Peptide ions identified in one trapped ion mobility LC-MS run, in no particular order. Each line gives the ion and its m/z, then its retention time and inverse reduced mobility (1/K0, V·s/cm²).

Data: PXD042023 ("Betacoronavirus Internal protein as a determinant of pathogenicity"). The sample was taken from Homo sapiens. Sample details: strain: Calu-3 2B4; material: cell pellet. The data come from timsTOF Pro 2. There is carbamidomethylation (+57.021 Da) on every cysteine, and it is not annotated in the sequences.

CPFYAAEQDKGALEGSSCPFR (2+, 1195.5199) RT 34.9 min; 1/K0 = 1.287
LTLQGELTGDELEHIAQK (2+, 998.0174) RT 40.4 min; 1/K0 = 1.286
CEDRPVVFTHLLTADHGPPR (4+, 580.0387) RT 32.7 min; 1/K0 = 0.854
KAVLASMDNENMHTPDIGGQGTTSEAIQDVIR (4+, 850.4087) RT 40.4 min; 1/K0 = 1.075
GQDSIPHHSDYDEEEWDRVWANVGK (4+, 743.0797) RT 38.1 min; 1/K0 = 0.959
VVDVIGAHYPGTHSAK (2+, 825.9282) RT 21.5 min; 1/K0 = 1.089
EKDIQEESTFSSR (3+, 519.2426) RT 16.7 min; 1/K0 = 0.787
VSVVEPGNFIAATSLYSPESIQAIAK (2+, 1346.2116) RT 51.8 min; 1/K0 = 1.373
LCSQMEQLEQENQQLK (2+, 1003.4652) RT 31.8 min; 1/K0 = 1.142
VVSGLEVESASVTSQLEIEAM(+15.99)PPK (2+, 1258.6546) RT 46.3 min; 1/K0 = 1.360
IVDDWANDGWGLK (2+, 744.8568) RT 42.3 min; 1/K0 = 1.020
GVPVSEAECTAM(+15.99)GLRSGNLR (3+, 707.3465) RT 30.6 min; 1/K0 = 0.917
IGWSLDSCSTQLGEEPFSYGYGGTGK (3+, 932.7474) RT 47.2 min; 1/K0 = 1.119
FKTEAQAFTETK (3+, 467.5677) RT 19.8 min; 1/K0 = 0.712
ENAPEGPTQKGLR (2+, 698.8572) RT 18.5 min; 1/K0 = 0.967
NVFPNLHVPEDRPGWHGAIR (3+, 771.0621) RT 35.5 min; 1/K0 = 0.982
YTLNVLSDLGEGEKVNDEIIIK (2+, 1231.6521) RT 47.2 min; 1/K0 = 1.318
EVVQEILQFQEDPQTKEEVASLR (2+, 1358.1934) RT 44.2 min; 1/K0 = 1.380
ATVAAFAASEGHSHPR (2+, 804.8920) RT 15.5 min; 1/K0 = 1.117
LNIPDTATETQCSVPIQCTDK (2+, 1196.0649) RT 36.8 min; 1/K0 = 1.278
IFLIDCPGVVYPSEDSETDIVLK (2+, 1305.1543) RT 51.0 min; 1/K0 = 1.373
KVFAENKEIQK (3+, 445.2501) RT 10.6 min; 1/K0 = 0.762
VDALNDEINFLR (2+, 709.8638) RT 44.0 min; 1/K0 = 0.993
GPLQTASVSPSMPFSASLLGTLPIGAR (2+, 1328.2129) RT 53.8 min; 1/K0 = 1.370
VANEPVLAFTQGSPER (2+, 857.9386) RT 36.8 min; 1/K0 = 1.085
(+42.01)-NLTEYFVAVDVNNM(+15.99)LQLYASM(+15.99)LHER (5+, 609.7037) RT 42.1 min; 1/K0 = 0.909
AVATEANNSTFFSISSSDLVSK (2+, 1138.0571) RT 43.6 min; 1/K0 = 1.271
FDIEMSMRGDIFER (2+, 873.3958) RT 51.1 min; 1/K0 = 1.105
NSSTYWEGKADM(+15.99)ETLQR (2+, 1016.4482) RT 24.9 min; 1/K0 = 1.269
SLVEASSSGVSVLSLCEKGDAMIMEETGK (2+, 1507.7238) RT 46.3 min; 1/K0 = 1.527
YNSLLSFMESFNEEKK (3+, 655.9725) RT 48.2 min; 1/K0 = 0.890
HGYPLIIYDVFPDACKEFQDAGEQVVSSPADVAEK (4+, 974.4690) RT 50.8 min; 1/K0 = 1.173
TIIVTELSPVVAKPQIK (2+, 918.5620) RT 39.9 min; 1/K0 = 1.196
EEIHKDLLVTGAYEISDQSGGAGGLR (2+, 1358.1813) RT 37.8 min; 1/K0 = 1.380
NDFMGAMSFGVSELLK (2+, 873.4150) RT 53.4 min; 1/K0 = 1.101
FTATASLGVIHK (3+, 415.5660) RT 28.1 min; 1/K0 = 0.774
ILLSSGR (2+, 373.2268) RT 17.7 min; 1/K0 = 0.759
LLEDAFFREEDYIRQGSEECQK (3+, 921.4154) RT 46.7 min; 1/K0 = 1.052
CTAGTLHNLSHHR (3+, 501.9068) RT 8.7 min; 1/K0 = 0.768
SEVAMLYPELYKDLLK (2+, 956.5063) RT 48.6 min; 1/K0 = 1.230
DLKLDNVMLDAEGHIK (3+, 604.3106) RT 40.0 min; 1/K0 = 0.893
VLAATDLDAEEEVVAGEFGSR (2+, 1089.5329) RT 47.3 min; 1/K0 = 1.233
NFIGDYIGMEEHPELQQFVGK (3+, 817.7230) RT 47.1 min; 1/K0 = 0.980
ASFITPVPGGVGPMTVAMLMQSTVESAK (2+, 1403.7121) RT 57.0 min; 1/K0 = 1.457
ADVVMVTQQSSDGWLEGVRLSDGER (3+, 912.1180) RT 49.4 min; 1/K0 = 1.016